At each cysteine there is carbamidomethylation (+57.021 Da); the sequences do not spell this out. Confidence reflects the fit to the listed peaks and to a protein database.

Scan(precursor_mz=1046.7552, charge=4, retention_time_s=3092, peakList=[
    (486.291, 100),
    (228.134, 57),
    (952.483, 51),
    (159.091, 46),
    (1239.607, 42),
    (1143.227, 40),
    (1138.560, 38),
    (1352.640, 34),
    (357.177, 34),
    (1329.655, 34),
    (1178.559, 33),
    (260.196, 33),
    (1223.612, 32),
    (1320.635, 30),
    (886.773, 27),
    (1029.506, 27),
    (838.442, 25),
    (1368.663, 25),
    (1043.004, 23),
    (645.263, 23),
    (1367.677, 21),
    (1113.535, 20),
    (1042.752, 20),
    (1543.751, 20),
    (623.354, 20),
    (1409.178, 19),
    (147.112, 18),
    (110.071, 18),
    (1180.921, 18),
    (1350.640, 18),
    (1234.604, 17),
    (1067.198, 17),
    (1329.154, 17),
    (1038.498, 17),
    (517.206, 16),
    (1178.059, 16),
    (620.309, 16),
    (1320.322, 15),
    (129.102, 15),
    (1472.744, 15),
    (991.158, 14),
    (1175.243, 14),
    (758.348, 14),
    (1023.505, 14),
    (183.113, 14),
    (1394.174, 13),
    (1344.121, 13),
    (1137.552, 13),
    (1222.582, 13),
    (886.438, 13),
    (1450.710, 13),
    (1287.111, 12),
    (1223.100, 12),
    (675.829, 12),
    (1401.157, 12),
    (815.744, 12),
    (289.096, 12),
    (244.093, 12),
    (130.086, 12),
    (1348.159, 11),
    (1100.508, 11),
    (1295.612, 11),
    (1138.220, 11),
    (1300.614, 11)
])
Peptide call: LNECQLNN[+0.9840]LNALEPDHRVESEGGLIQTWNSQHPELK 35% / LNECQLN[+0.9840]NLNALEPDHRVESEGGLIQTWNSQHPELK 30% / LNECQLNNLNALEPDHRVESEGGLIQ[+0.9840]TWNSQHPELK 10% / LNECQLNNLN[+0.9840]ALEPDHRVESEGGLIQTWNSQHPELK 5% / something else 20%
The site of the modification is ambiguous.
From protein: Glycinin G4 (GY4, P02858)
Protein positions: 29-64
Observed mass: 4182.992 Da
Matched peaks for the first candidate: 486.291: y4+ | 228.134: b2+ | 952.483: y8+ | 159.091: imm W | 1239.607: y10+ | 1138.560: y9+ | 1352.640: b24++ | 357.177: b3+ | 1329.655: y23++ 13C | 260.196: y2+ | 1320.635: y23-NH3++ | 886.773: y23+++ 13C | 838.442: y7+ | 645.263: b5+ | 1367.677: y11+ | 623.354: y5+ | 1409.178: b25++ | 147.112: y1+ | 110.071: imm H | 1350.640: y11-NH3+ | 1329.154: y23++ | 517.206: b4+ | 620.309: y10++ | 129.102: y1-H2O+ | 758.348: b6+ | 1344.121: b24-NH3++ | 1222.582: y10-NH3+ | 886.438: y23+++ | 675.829: y11-NH3++ | 815.744: y21+++ | 289.096: internal CQ | 244.093: internal NE | 130.086: y1-NH3+ | 1100.508: b9+

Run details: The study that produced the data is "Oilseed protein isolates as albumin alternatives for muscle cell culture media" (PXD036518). Sample details: organism: Glycine max; material: soybean protein isolate; extract: alkaline extraction, acid precipitation, soluble at pH 7.2, ultrafiltration 3 kDa. The protein sample was treated with trypsin for digestion. Note that the data were acquired on Orbitrap Exploris 480 with HCD fragmentation.